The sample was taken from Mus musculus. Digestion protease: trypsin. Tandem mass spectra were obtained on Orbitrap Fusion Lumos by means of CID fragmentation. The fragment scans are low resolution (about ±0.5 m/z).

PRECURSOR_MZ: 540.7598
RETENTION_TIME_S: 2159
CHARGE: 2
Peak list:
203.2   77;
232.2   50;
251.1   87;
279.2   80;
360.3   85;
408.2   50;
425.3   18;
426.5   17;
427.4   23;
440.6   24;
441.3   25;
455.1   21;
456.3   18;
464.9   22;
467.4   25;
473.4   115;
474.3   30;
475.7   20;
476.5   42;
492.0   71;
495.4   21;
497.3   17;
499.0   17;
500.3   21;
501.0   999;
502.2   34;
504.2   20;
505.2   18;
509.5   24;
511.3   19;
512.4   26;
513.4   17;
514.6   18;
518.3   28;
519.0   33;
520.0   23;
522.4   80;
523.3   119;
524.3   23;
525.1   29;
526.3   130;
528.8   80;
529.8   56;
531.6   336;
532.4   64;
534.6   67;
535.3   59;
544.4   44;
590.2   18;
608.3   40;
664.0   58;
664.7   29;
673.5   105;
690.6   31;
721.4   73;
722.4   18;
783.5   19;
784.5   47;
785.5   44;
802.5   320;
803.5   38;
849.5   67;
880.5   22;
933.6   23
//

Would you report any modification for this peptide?
No, there is none to report.

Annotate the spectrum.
{"y2 +GR": 232.2, "y3 +Q": 360.3, "y4 +L": 473.4, "y5 +A": 544.4, "y6 +E": 673.5, "y7 +E": 802.5, "y8 +M": 933.6, "y8²⁺": 467.4, "b2 +FM": 279.2, "b3 +E": 408.2, "b5 +EA": 608.3, "b6 +L": 721.4, "b7 +Q": 849.5, "y5-H2O": 526.3, "y7-H2O": 784.5, "a2": 251.1, "precursor-H2O²⁺": 531.6, "y4 isotope": 474.3, "b6 isotope": 722.4, "y7 isotope": 803.5}

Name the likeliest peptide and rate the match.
{"FMEEALQGR": "confident"}

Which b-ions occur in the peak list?
b2, b3, b5, b6 and b7.

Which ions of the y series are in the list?
y2, y3, y4, y5, y6, y7 and y8.